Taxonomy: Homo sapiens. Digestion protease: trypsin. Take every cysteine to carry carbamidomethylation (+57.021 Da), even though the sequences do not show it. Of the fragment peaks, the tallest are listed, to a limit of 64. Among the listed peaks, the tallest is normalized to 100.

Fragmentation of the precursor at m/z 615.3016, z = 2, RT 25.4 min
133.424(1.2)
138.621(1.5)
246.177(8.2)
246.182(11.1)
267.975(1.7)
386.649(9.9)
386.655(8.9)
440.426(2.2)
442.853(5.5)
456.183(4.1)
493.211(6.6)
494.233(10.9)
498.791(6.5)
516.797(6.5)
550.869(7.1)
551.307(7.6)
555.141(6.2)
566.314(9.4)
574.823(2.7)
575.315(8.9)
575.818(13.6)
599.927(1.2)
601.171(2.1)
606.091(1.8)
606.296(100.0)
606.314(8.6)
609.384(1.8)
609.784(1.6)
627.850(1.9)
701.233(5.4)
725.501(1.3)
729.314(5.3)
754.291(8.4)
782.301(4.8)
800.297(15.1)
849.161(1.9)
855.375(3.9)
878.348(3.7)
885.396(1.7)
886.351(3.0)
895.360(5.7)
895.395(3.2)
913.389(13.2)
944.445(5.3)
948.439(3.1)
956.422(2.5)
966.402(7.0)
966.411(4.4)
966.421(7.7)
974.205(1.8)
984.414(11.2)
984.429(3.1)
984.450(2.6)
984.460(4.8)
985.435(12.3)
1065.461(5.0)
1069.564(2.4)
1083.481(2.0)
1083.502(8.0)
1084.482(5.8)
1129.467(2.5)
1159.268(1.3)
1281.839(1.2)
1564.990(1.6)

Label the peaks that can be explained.
y2 = 246.182, p-H3PO4²⁺ = 566.314, p-H2O²⁺ = 606.296, b5 = 701.233, b6-H2O = 782.301, b6 = 800.297, b7-H2O = 895.360, b7 = 913.389, y8 = 944.445, a8 = 956.422, b8-H2O = 966.411, b8 = 984.414, b9-H2O = 1065.461, b9 = 1083.481

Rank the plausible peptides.
ERGDY[Phospho]VLAVK
Estimated probability: 99%

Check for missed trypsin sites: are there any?
The chain stayed uncut after R2, which makes 1.

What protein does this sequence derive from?
Filamin-B (FLNB, O75369), residues 2577 to 2586.

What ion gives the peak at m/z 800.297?
m/z 800.297 is identified as b6, representing the first 6 residues (ERGDYV), charge 1+.